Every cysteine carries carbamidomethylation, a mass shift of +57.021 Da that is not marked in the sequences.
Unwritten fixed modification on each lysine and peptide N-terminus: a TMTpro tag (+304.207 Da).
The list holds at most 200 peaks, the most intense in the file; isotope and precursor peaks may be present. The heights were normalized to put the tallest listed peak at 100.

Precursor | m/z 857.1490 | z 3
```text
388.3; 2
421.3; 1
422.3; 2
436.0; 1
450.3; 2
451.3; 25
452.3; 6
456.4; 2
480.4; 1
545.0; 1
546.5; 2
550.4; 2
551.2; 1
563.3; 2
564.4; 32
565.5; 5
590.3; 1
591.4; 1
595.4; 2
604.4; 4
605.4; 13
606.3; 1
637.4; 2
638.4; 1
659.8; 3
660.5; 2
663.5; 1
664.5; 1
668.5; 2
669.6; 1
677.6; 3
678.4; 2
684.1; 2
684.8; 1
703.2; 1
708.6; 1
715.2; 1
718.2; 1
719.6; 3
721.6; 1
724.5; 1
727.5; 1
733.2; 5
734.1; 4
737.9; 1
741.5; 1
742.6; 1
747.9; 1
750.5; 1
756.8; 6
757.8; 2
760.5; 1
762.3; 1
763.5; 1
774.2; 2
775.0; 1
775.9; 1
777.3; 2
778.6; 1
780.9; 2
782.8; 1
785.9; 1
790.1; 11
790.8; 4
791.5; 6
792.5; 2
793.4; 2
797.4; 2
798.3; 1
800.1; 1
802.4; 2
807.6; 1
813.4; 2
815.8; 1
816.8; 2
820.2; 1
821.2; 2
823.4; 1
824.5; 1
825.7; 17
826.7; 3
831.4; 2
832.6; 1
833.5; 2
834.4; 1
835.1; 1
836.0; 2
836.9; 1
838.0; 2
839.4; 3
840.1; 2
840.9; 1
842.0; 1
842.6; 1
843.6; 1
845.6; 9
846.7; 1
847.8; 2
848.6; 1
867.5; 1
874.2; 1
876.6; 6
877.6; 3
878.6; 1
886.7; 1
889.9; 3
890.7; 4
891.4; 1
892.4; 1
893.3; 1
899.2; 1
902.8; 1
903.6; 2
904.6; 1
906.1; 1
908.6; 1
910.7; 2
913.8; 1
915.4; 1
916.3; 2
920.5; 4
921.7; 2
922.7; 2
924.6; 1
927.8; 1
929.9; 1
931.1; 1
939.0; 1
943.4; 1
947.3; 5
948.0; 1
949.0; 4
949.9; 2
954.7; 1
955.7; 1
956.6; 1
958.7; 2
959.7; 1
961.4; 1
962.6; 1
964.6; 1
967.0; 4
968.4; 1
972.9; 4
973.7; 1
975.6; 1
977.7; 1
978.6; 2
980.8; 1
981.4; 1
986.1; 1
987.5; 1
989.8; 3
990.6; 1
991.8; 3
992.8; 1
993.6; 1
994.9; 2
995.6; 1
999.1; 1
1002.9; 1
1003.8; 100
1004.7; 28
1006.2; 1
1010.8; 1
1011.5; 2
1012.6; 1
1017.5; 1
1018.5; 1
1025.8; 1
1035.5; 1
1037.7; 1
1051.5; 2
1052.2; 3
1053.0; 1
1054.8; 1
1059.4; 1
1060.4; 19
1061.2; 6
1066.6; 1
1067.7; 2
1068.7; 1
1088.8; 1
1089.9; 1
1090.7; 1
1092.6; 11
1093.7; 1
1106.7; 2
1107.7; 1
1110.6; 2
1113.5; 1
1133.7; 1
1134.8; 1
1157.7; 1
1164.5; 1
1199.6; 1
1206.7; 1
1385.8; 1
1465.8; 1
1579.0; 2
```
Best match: MDILVTETEELAENILK
P(correct): 99%
Modifications: only the fixed ones; Formula: C101[13C]14H195N21[15N]4O37S; Calculated mass: 2568.4218 Da; Mass error: +1.3 ppm; Intensity explained: 43%; From protein: HAUS augmin-like complex subunit 2 (HAUS2, Q9NVX0); Taxon: Homo sapiens; Neutral mass: 2568.425 Da; Order taken from the database: M1-V5, T6-T8, E9-L11
Peak assignments: 451.3 (y(1)) | 452.3 (y(1) iso1) | 564.4 (y(2)) | 565.5 (y(2) iso1) | 595.4 (b(8)-H2O^2) | 604.4 (b(8)^2) | 659.8 (b(9)-H2O^2) | 677.6 (y(3)) | 790.1 (b(11)^2) | 791.5 (y(4)) | 792.5 (y(4) iso1) | 825.7 (b(12)^2) | 876.6 (b(5)) | 877.6 (b(5) iso1) | 889.9 (b(13)^2) | 920.5 (y(5)) | 921.7 (y(5) iso1) | 1003.8 (b(15)^2) | 1060.4 (b(16)^2)

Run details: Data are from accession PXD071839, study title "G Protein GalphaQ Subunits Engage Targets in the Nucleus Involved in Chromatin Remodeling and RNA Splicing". Taxonomy: Homo sapiens. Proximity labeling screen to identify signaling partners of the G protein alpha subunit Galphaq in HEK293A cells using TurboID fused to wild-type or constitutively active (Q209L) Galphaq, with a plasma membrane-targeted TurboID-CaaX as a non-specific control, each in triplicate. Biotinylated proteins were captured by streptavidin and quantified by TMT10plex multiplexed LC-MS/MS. Experimental condition: strain: HEK293A; material: cells; extract: streptavidin pulldown of biotinylated proteins; multiplexed conditions: Galphaq(Q209L)-TurboID, Galphaq(wild type)-TurboID, TurboID-CaaX control. Digestion enzyme: trypsin. Peptides were fragmented with CID and the spectra were recorded on Orbitrap Fusion. Fragment m/z values are accurate only to about 0.5.